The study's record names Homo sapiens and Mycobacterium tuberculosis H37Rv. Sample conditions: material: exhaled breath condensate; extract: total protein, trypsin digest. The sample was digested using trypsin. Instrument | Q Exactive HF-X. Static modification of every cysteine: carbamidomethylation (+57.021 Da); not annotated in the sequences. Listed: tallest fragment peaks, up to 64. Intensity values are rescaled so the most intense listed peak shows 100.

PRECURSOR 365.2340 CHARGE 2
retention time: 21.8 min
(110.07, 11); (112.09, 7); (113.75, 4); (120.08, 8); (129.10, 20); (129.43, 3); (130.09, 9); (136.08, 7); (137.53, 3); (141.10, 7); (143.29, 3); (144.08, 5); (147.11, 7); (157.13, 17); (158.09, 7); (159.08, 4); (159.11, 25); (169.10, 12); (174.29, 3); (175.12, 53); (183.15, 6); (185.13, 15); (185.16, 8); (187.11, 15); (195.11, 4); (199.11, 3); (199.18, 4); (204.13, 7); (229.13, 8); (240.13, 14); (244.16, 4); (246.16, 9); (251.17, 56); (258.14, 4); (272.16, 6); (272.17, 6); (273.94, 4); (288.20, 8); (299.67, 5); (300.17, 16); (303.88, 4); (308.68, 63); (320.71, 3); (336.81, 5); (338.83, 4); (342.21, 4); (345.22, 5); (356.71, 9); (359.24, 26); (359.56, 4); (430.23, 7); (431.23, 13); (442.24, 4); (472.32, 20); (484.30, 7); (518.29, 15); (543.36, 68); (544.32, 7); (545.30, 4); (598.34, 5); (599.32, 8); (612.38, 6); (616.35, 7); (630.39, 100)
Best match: VSAILAR, 99%
PTMs: none; Elemental formula: C32H60N10O9; Theoretical neutral mass: 728.4545 Da; Intensity explained: 51%; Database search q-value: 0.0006; Residues whose order the peaks leave open: none
Assigned peaks: 175.12 is y1 | 246.16 is y2 | 359.24 is y3 | 472.32 is y4 | 543.36 is y5 | 630.39 is y6 | 187.11 is b2 | 258.14 is b3 | 158.09 is y1-NH3 | 229.13 is y2-NH3 | 342.21 is y3-NH3 | 612.38 is y6-H2O | 169.10 is b2-H2O | 240.13 is b3-H2O | 159.11 is a2 | 157.13 is AI-CO internal | 159.08 is SA internal | 185.13 is AI internal | 272.16 is SAI internal | 112.09 is imm(R-NH3)